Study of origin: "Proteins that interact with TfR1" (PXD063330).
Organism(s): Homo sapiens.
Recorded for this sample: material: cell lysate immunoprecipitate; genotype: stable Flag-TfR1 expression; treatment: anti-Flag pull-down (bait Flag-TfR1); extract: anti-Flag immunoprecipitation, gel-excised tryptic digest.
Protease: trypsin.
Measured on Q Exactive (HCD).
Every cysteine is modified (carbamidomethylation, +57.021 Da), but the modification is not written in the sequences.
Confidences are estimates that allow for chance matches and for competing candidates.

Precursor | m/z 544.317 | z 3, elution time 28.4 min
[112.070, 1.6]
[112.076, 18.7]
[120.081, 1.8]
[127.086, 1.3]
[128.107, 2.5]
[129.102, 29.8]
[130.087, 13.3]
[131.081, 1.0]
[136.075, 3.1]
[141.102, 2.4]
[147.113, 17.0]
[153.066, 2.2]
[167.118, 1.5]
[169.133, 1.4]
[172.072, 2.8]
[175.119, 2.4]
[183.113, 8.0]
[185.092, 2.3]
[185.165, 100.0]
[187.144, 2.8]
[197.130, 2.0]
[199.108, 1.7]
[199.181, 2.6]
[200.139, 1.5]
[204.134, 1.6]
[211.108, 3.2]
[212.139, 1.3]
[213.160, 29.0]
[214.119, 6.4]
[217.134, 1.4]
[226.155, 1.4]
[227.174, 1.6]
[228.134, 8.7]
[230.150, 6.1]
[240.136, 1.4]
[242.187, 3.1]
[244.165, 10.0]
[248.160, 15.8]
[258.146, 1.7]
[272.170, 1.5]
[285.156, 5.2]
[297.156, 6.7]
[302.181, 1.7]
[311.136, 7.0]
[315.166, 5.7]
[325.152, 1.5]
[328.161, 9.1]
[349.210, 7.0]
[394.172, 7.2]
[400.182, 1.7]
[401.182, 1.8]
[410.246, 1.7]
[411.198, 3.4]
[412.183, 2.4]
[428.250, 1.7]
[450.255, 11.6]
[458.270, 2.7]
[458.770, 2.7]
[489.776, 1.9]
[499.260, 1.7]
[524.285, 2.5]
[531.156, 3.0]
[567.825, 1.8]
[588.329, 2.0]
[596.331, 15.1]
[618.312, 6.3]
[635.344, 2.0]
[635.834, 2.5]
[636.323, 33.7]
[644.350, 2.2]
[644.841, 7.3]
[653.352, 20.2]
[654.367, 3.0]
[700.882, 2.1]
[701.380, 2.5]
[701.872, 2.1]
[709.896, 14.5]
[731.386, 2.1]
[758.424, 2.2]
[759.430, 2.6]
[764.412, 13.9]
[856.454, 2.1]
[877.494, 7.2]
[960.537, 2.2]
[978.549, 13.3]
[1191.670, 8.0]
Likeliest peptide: LVINGK[+27.9949]TLKGETTTK (prob. 90%)
Mods: formylation on K6; Elemental formula: C71H127N19O24; Protein match: Immunoglobulin G-binding protein G (spg, P06654); Protein positions: 301-315; Organism: Streptococcus sp.; Residues whose order the peaks leave open: G10-E11
Matched peaks: 129.102 y1-H2O | 130.087 y1-NH3 | 147.113 y1 | 172.072 NG internal | 185.165 a2 | 200.139 IN-CO internal | 213.160 b2 | 214.119 GK[+27.9949] internal | 228.134 IN internal | 230.150 y2-H2O | 240.136 K[+27.9949]T-H2O internal | 242.187 LK internal | 248.160 y2 | 258.146 K[+27.9949]T internal | 285.156 ING internal | 297.156 GK[+27.9949]T-H2O internal | 315.166 GK[+27.9949]T internal | 328.161 NGK[+27.9949] internal | 349.210 y3 | 428.250 GK[+27.9949]TL internal | 450.255 y4 | 489.776 y9++ | 567.825 y10++ | 596.331 y11++ | 618.312 y6-H2O | 636.323 y6 | 644.350 y12-H2O++ | 644.841 y12-NH3++ | 653.352 y12++ | 700.882 y13-H2O++ | 701.380 y13-NH3++ | 709.896 y13++ | 759.430 y14++ | 764.412 y7 | 877.494 y8 | 960.537 y9-H2O | 978.549 y9 | 1191.670 y11